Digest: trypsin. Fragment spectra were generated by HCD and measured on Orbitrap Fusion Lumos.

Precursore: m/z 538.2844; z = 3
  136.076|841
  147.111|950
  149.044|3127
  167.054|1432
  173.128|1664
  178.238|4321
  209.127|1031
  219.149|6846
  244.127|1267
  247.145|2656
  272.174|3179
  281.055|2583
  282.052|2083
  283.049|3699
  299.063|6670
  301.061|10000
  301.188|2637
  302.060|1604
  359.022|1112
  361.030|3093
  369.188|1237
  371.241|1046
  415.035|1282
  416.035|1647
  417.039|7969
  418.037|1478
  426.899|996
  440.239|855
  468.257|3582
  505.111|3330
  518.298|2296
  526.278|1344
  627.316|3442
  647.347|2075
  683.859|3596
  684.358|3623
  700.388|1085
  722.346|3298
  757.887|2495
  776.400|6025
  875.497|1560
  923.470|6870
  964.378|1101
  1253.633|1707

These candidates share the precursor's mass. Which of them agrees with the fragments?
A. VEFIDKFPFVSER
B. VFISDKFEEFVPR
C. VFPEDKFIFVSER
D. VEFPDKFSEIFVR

B fits best.

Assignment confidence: 99%
Fragment matches: y2 = 272.174, y3 = 371.241, y4 = 518.298, y5 = 647.347, y6 = 776.400, y7 = 923.470, y8^2+ = 526.278, y10 = 1253.633, y10^2+ = 627.316, y11^2+ = 683.859, b2 = 247.145, a2 = 219.149, y11^2+ M+1 = 684.358